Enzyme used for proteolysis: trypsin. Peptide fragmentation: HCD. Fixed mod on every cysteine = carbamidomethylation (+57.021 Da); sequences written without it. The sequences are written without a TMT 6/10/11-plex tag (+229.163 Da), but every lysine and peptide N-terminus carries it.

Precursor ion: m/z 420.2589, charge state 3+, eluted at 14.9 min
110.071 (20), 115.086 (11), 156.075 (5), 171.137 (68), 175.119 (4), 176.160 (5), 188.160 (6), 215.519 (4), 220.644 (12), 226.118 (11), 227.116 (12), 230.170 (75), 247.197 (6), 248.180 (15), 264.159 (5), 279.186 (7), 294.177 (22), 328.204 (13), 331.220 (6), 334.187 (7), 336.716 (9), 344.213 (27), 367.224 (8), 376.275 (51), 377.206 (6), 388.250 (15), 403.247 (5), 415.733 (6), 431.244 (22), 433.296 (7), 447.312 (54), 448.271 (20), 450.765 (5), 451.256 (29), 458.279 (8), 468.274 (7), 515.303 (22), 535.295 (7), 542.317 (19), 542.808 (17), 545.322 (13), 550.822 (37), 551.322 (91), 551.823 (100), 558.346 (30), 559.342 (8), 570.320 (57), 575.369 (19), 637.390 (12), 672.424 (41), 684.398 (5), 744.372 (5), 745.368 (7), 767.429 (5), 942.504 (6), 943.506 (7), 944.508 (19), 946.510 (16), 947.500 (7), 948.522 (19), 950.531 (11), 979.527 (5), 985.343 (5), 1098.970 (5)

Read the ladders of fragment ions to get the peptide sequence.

For the precursor at m/z 420.2589 in charge state 3+, the neutral mass is 1257.755 Da.

y ions read from the C-terminal end; the starting point is water plus a proton (19.018):
y1 376.275: +357.257 = K(+229.16)
y2 447.312: +71.037 = A
y3 575.369: +128.057 = Q
y4 672.424: +97.055 = P
Subtracting the last y ion from MH+: 586.34 = a gap, not read here

b ions read from the N-terminal end; the starting point is a proton (1.007):
b1 344.213: +343.206 = N with the terminal +229.16
b2 431.244: +87.031 = S
b4 684.398: +253.154 = a mass that would fit P + R
The last b ion falls 556.35 short of MH+ minus water, which corresponds to a gap, not read here

The complement of y 672.424 lies 156.10 from b 431.244: R

The spectrum matches NSRPQAK, whose calculated mass is 1257.756 Da.

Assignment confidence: confident, 98%
Peaks accounted for:
230.170  cleaved tag
570.320  b3-NH3
447.312  y2
376.275  y1
672.424  y4
558.346  y3-NH3
344.213  b1
431.244  b2
294.177  b3^2
575.369  y3
328.204  y4-NH3^2
336.716  y4^2
458.279  y6^2
334.187  b4-NH3^2
403.247  a2
684.398  b4